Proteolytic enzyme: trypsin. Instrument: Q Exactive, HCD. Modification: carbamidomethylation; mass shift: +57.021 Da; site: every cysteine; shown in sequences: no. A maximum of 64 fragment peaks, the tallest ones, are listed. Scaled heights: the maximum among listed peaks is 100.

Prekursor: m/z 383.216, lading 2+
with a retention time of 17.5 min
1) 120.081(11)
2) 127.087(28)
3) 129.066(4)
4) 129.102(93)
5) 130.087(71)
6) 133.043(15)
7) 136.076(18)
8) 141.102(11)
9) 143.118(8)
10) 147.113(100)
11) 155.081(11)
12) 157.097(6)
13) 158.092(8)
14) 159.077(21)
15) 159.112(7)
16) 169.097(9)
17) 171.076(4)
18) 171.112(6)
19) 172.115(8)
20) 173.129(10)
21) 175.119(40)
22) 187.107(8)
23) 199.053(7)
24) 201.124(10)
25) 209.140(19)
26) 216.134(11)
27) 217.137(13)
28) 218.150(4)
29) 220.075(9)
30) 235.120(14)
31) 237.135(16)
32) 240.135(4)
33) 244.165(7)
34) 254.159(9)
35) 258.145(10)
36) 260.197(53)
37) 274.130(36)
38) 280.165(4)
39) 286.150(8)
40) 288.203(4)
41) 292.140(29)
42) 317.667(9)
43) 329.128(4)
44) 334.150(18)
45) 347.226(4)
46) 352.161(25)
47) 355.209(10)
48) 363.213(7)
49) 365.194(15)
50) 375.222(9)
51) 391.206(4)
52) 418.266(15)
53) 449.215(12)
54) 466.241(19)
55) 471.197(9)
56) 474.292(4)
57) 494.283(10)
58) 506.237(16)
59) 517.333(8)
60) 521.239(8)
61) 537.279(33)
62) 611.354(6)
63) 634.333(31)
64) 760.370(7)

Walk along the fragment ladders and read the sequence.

The 2+ precursor at m/z 383.216 corresponds to a neutral mass of 764.417 Da.

Take water plus a proton (19.018) as the start and read the y series from the C-terminus:
y1 147.113: +128.095 = K
y2 260.197: +113.084 = L/I
y3 375.222: +115.025 = D
y4 474.292: +99.070 = V
y5 611.354: +137.062 = H
Delta (MH+ - last y): 154.07 = a gap consistent with G + P

We read the b series from the N-terminus, starting from a proton (1.007):
b2 155.081: +154.074 = a gap consistent with G + P
b3 292.140: +137.059 = H
b4 391.206: +99.066 = V
b5 506.237: +115.031 = D
From the end of the b ladder to the whole peptide (MH+, less water): 241.18 = a gap consistent with K + L/I

Together the steps give [154.074 Da]HVDLK, with each open stretch written as its mass. I and L are not distinguished.

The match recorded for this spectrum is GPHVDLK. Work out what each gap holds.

154.074 = GP (calculated 154.074)
Whole peptide: calculated 764.418 Da, measured 764.417.

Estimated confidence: 99%
Fragment annotation: 147.113 y1, 129.102 y1-H2O, 130.087 y1-NH3, 260.197 y2, 274.130 b3-H2O, 292.140 b3, 127.087 a2, 352.161 internal HVD, 506.237 b5, 449.215 internal PHVD, 155.081 b2, 375.222 y3, 363.213 a4, 611.354 y5, 391.206 b4, 474.292 y4